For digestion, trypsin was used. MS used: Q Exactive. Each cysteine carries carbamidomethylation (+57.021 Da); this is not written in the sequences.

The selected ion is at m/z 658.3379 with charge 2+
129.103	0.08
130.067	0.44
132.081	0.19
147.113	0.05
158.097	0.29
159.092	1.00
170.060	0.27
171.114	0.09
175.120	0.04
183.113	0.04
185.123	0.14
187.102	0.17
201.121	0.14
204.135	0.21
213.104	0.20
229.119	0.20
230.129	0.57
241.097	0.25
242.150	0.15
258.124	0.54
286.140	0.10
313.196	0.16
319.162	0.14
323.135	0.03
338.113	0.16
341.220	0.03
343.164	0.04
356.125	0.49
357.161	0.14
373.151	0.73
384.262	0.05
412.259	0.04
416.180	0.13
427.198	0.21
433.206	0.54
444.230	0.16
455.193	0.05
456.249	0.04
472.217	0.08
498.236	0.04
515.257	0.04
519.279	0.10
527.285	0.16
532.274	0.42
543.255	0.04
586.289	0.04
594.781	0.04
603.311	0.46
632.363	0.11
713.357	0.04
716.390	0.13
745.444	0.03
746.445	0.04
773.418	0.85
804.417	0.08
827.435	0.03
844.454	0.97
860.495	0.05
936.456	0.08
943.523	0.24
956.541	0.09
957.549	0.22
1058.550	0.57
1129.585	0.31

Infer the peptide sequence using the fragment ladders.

The neutral mass of the precursor (m/z 658.3379, 2+) is 1314.661 Da.

From a start of water plus a proton (19.018), the y ions read from the C-terminal end:
y1 147.113: +128.095 = K
y2 204.135: +57.022 = G
y3 319.162: +115.027 = D
y4 433.206: +114.044 = N
y5 532.274: +99.068 = V
y6 603.311: +71.037 = A
y7 716.390: +113.079 = L/I
y8 773.418: +57.028 = G
y9 844.454: +71.036 = A
y10 943.523: +99.069 = V
y11 1058.550: +115.027 = D
y12 1129.585: +71.035 = A
Taking the last y ion from MH+ leaves 186.08 = W

We read the b series from the N-terminus, starting from a proton (1.007):
b2 258.124: +257.117 = a gap, perhaps A + W, or E + Q
b3 373.151: +115.027 = D
b4 472.217: +99.066 = V
b5 543.255: +71.038 = A
b7 713.357: +170.102 = a gap, perhaps A + V, or G + L/I

Match: WADVAGLAVNDGK, calculated mass 1314.657 Da. The ladders do not distinguish L from I.

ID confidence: 99%
Annotation:
147.113,y1
204.135,y2
319.162,y3
433.206,y4
532.274,y5
603.311,y6
716.390,y7
773.418,y8
844.454,y9
943.523,y10
1058.550,y11
1129.585,y12
258.124,b2
373.151,b3
472.217,b4
543.255,b5
713.357,b7
129.103,y1-18
416.180,y4-17
586.289,y6-17
827.435,y9-17
230.129,a2
171.114,int(VA)
242.150,int(AGL)
286.140,int(ADV)
341.220,int(VAGL)
343.164,int(DVAG)
159.092,immonium W
Another precursor seems to contribute: LDEPNLLTEAAK, 2+, precursor 657.35. Ions: b2 229.119, y5 519.279, y6 632.363, y7 745.444, y9 956.541